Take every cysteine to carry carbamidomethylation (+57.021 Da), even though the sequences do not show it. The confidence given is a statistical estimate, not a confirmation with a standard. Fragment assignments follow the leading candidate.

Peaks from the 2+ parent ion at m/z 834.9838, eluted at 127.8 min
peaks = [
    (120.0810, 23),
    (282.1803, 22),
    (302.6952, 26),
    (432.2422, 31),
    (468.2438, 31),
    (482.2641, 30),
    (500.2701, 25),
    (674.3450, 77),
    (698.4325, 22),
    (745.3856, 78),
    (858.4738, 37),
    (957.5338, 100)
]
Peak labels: y4 = 432.24 | y7 = 674.35 | y8 = 745.39 | y9 = 858.47 | y10 = 957.53 | b3-H2O = 282.18 | b5-H2O = 468.24
ID: VSLADLIVLAGNAGVEK (good, 90%)
Mass error: +4.3 ppm | Explained intensity: 75% | Bond coverage: 5 of 16 | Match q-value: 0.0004 | Order not fixed by the main ion series: V1-I7, G11-A13, G14-K17

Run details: Derived from Microbacterium sp. LEw-1055. Shotgun proteomics of the bacterium Microbacterium lemovicicum Viu22 exposed to 10 µM uranyl nitrate versus an untreated control, sampled at 30 min, 4 h and 24 h. Proteins were identified against a database derived from the strain's complete genome. Conditions of this sample: strain: Viu22. The digestion used trypsin. Acquisition instrument: Q Exactive HF.